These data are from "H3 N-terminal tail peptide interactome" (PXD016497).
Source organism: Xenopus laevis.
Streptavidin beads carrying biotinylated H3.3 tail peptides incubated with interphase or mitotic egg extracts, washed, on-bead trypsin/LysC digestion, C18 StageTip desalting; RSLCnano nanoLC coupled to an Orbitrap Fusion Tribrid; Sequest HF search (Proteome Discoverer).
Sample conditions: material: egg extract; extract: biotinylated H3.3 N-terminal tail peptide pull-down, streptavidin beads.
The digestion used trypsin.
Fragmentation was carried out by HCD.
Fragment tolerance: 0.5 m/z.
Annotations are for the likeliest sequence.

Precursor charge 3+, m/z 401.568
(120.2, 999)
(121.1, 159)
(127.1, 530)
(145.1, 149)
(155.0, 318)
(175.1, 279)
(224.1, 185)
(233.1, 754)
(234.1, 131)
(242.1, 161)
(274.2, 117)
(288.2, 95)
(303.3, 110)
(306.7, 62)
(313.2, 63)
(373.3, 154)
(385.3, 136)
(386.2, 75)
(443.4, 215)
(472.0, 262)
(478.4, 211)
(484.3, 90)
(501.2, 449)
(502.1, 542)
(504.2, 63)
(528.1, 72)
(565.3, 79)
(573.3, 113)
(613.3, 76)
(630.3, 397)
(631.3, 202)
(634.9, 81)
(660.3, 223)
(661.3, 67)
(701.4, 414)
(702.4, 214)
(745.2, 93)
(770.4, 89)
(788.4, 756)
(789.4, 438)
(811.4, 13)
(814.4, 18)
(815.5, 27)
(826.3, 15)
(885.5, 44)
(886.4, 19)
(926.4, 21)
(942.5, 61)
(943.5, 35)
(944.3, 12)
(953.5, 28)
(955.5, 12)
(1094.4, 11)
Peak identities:
120.2,imm(F)
233.1,a2
303.3,y2
306.7,y5-18^2
443.4,y8^2
472.0,y9^2
484.3,y4-17 or b5-18
501.2,y4
502.1,b5
528.1,y10^2
573.3,b6
613.3,y5-17
630.3,y5
631.3,y5 isotope
701.4,y6
770.4,y7-18
788.4,y7
789.4,y7 isotope
885.5,y8
886.4,y8 isotope
942.5,y9
943.5,y9 isotope
Assignment: FIGPSAEVVRK (prob. 99%)
Mods: none
Monoisotopic mass: 1201.6819 Da
Intensity explained: 62%
Cleavages seen: 8 of 10
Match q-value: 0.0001
From protein: Pyruvate carboxylase (pc.L, A0A974D4L2)
Residues: 138-148
Species: Xenopus laevis